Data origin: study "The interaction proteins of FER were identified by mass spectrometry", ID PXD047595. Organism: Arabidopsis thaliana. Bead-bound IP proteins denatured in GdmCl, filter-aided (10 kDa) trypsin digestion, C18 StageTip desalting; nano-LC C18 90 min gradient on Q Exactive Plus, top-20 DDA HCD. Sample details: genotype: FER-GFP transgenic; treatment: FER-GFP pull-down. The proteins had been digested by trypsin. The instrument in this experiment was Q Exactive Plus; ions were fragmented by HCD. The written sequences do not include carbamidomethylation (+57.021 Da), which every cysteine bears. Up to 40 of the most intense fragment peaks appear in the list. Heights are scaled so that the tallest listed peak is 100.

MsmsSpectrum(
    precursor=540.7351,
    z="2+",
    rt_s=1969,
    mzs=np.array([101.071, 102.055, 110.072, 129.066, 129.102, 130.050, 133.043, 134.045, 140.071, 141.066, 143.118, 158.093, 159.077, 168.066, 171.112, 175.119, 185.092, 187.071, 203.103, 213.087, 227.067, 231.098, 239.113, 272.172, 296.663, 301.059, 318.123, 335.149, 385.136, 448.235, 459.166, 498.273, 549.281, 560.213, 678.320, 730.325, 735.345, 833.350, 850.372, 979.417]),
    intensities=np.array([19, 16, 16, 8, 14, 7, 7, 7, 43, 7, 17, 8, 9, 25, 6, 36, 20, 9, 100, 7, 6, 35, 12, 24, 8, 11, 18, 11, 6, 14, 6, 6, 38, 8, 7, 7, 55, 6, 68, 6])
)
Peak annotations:
m/z 175.12: y1 +R
m/z 335.15: y2 +C
m/z 448.24: y3 +L
m/z 549.28: y4 +T
m/z 678.32: y5 +E
m/z 735.35: y6 +G
m/z 850.37: y7 +D
m/z 979.42: y8 +E
m/z 231.10: b2 +TE
m/z 158.09: y1-NH3
m/z 318.12: y2-NH3
m/z 833.35: y7-NH3
m/z 213.09: b2-H2O
m/z 385.14: b4-H2O
m/z 203.10: a2
m/z 159.08: int(GE-CO)
m/z 187.07: int(GE)
m/z 102.06: E immonium
m/z 133.04: C(cam) immonium
Top candidate: TEDGETLCR
Confidence: very high
Elemental formula: C41H69N13O19S | Calculated monoisotopic mass: 1079.4553 Da | Mass error: +0.3 ppm | Explained intensity: 62% | Cleavages seen: 8 of 8 | Order not fixed by the main ion series: none